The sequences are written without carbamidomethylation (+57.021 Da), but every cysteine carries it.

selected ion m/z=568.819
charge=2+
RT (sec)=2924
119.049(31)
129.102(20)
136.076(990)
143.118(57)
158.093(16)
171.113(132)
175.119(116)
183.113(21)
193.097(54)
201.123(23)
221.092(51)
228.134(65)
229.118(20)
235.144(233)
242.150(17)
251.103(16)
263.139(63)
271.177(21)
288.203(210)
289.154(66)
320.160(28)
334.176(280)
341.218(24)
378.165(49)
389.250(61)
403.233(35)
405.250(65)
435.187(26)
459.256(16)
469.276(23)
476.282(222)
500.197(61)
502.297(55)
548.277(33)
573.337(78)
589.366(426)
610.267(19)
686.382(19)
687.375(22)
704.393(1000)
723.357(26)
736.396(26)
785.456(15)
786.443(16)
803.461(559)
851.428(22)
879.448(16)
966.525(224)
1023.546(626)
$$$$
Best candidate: IGYVDLSTIR - 99%
Modifications: none
Monoisotopic mass: 1135.6237 Da
Explained intensity: 88%
Backbone bonds with an ion: 9 of 9
Neutral mass: 1135.623 Da
Order taken from the database: none
Identified fragments: y1 at 175.119 | y2 at 288.203 | y3 at 389.250 | y4 at 476.282 | y5 at 589.366 | y6 at 704.393 | y7 at 803.461 | y8 at 966.525 | y9 at 1023.546 | b2 at 171.113 | b3 at 334.176 | y1-NH3 at 158.093 | y2-NH3 at 271.177 | y4-NH3 at 459.256 | y6-H2O at 686.382 | y7-H2O at 785.456 | a2 at 143.118 | int. LS-H2O at 183.113 | int. GY-CO at 193.097 | int. LS at 201.123 | int. GY at 221.092 | int. DL at 229.118 | int. YV-CO at 235.144 | int. YV at 263.139 | int. GYV at 320.160 | int. YVD at 378.165 | int. GYVD at 435.187 | immonium Y at 136.076

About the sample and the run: Sample: Homo sapiens. For these spectra the fragmentation method was HCD.